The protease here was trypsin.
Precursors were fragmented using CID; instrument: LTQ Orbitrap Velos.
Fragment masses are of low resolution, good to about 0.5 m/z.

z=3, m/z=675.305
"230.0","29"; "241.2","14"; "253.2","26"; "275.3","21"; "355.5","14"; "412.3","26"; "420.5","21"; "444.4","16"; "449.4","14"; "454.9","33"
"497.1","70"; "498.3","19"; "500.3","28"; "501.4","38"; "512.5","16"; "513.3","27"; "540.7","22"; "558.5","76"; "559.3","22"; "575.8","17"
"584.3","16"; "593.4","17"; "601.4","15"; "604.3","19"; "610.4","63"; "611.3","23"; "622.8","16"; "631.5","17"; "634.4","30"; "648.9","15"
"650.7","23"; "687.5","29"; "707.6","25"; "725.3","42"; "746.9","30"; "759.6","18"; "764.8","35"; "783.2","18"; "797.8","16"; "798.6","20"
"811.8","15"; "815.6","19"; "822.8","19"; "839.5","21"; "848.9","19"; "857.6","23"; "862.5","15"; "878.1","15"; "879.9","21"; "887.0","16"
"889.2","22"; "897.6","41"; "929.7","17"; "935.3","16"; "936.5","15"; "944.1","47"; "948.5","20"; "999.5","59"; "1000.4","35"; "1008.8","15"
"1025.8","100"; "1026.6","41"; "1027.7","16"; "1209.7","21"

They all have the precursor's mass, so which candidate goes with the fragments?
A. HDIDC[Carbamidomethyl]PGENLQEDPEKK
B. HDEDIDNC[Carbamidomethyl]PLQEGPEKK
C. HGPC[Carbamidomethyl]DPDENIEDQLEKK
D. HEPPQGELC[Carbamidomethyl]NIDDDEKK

HDEDIDNC[Carbamidomethyl]PLQEGPEKK, labeled B. Count of matched b and y ions: 6 for A, 21 for B, 6 for C and 5 for D.

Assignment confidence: 99%
Explained peaks: [(253.2, "b2"), (275.3, "y2"), (420.5, "b7^2"), (497.1, "b4"), (498.3, "b4+i"), (500.3, "b8^2"), (501.4, "y4"), (513.3, "y9^2"), (558.5, "y5"), (559.3, "y5+i"), (593.4, "y10^2"), (610.4, "b5"), (611.3, "b5+i"), (650.7, "y11^2"), (687.5, "y6"), (725.3, "b6"), (764.8, "y13^2"), (815.6, "y7"), (839.5, "b7"), (944.1, "y16^2"), (999.5, "b8"), (1000.4, "b8+i"), (1025.8, "y9"), (1026.6, "y9+i"), (1209.7, "b10")]